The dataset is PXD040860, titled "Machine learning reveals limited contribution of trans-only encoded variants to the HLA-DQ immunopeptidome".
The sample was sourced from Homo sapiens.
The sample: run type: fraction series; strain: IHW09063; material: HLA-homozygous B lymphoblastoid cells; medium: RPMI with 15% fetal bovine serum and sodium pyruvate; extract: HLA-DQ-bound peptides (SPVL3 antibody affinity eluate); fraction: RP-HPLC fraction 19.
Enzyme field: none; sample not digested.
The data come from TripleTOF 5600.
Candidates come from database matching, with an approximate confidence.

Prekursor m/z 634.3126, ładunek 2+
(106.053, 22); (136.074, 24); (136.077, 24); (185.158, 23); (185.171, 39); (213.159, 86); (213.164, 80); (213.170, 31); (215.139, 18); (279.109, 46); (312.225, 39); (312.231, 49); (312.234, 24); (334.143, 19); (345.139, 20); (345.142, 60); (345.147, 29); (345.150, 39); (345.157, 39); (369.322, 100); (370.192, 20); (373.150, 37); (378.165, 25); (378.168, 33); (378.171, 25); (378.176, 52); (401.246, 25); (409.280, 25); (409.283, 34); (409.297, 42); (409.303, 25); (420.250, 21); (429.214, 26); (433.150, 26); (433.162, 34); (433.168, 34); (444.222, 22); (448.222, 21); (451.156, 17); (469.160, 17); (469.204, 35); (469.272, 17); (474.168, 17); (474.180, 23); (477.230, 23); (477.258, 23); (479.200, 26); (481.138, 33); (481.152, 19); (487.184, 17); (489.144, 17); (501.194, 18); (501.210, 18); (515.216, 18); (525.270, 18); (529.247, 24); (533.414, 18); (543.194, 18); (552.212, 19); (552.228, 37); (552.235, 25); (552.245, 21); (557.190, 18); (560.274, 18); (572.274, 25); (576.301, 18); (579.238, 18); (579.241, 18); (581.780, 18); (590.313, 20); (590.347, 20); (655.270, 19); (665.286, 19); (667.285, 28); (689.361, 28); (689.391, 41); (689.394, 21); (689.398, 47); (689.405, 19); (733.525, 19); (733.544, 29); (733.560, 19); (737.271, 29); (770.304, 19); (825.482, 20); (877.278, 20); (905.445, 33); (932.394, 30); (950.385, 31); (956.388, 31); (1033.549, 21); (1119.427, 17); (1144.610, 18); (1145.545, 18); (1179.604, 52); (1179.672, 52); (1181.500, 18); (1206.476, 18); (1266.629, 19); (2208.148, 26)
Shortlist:
- IVVYDVTDQES (0.85)
- LVVYDVTDQES (0.05)
Calculated monoisotopic mass: 1266.5980 Da
Matched intensity: 15%
Bonds covered: 7 of 10
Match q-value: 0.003
Measured neutral mass: 1266.611 Da
Interpreted peaks, assuming the first: 106.053 [y1]; 579.238 [y5]; 956.388 [y8]; 213.159 [b2]; 312.231 [b3]; 590.313 [b5]; 689.391 [b6]; 905.445 [b8]; 1033.549 [b9]; 345.139 [y3-18]; 1145.545 [b10-17]; 185.171 [a2]; 136.077 [imm. Y]